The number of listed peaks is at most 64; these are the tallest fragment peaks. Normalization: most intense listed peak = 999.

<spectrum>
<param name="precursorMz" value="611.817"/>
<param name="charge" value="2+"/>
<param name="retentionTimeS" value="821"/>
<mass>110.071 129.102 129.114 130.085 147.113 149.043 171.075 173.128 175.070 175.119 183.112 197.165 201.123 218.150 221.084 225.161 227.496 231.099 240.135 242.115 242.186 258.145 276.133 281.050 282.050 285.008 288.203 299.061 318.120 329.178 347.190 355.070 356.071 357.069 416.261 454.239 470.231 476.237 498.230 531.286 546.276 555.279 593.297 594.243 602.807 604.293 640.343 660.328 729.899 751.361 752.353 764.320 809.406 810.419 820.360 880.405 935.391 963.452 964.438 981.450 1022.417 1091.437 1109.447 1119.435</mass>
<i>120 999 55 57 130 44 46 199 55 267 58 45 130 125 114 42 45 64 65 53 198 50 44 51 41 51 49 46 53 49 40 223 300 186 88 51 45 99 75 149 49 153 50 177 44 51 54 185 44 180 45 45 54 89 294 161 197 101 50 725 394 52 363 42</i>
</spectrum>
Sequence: LKTEFQEEAK
Reliability: secure
Mods: none
Chemical formula: C54H87N13O19
Bond coverage: 9 of 9
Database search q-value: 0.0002
Protein: Desmoplakin (DSP, E1BKT9)
Position in protein: 1340-1349
Protein's organism: Bos taurus
Marked peaks: y_1-H2O 129.102; y_1-NH3 130.085; y_1 147.113; y_2-NH3 201.123; y_2 218.150; b_2-NH3 225.161; b_2 242.186; y_3-H2O 329.178; y_3 347.190; y_4 476.237; y_9-H2O^2 546.276; y_9^2 555.279; p-H2O^2 602.807; y_5 604.293; y_6 751.361; y_7 880.405; y_8-H2O 963.452; y_8-NH3 964.438; y_8 981.450
Another precursor seems to contribute: LSSDC(+57.02)EDQIR, charge 2, m/z 611.77; its peaks: y_1 175.119; y_2 288.203; y_3 416.261; y_4 531.286; y_5 660.328; y_6 820.360; y_7 935.391; y_8 1022.417; y_9 1109.447

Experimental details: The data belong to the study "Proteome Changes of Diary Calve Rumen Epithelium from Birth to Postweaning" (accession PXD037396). Sampled organism(s): Bos taurus. Sample conditions: strain: Holstein; material: rumen epithelium. Peptides were generated by digestion with trypsin. Instrument: Q Exactive HF (fragmentation by HCD).